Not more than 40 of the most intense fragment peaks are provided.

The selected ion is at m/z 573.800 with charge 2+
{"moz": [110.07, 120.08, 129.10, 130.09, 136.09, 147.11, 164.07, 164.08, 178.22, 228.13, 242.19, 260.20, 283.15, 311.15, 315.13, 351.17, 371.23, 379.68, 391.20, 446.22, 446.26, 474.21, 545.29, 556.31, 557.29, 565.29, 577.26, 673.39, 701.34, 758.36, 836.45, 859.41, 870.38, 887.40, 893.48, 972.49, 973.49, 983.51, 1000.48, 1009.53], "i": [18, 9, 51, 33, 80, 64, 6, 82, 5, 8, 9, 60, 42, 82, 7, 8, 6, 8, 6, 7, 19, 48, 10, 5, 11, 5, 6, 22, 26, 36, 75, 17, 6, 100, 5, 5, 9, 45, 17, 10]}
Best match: [Delta:H(2)C(2)]-HFYVQGELK
Confidence: 85%
Also possible: -
Modified residues: an acetaldehyde adduct on the N-terminus | Share of listed intensity explained: 95% | Species: Flavobacterium johnsoniae
Ion assignments:
* 110.07 = immonium H
* 120.08 = immonium F
* 129.10 = y1-H2O+
* 130.09 = y1-NH3+
* 136.09 = a1+
* 147.11 = y1+
* 164.08 = b1+
* 228.13 = VQ internal
* 242.19 = y2-H2O+
* 260.20 = y2+
* 283.15 = a2+
* 311.15 = b2+
* 315.13 = QGE internal
* 351.17 = b5++
* 371.23 = y3-H2O+
* 379.68 = b6++
* 391.20 = YVQ internal
* 446.22 = a3+
* 446.26 = y4+
* 474.21 = b3+
* 556.31 = y5-H2O+
* 557.29 = y5-NH3+
* 565.29 = precursor-NH3++
* 673.39 = y6+
* 701.34 = b5+
* 758.36 = b6+
* 836.45 = y7+
* 859.41 = a7+
* 870.38 = b7-NH3+
* 887.40 = b7+
* 972.49 = a8+
* 983.51 = y8+
* 1000.48 = b8+

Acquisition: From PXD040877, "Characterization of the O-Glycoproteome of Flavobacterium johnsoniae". The sample was prepared from Flavobacterium johnsoniae UW101. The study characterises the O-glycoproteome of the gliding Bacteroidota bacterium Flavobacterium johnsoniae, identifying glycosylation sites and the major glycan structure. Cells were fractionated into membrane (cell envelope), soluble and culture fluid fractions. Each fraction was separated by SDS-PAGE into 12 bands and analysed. Sample conditions: strain: UW101; extract: SDS-PAGE gel bands, trypsin digest. Peptides were produced with trypsin as the protease. The measurements were made on Orbitrap Fusion Lumos.